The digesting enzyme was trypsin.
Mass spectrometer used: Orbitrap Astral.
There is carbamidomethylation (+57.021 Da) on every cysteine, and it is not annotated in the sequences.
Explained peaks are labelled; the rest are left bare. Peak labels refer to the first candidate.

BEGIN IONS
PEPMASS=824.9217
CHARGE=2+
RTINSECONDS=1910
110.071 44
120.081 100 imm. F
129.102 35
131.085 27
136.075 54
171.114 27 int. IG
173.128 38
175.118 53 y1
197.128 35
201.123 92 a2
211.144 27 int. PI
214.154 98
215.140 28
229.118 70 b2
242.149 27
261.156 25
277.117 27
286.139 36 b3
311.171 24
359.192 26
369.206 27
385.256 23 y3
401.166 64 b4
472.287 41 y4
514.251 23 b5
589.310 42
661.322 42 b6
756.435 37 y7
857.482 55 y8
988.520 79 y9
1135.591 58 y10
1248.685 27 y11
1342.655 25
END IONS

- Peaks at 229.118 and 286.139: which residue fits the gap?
  Delta = 57.021; match: glycine (G) (residue mass 57.021).

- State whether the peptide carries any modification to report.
  No modifications to list.

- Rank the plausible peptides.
  DIGDLFMTNAVSPIR, probability 99%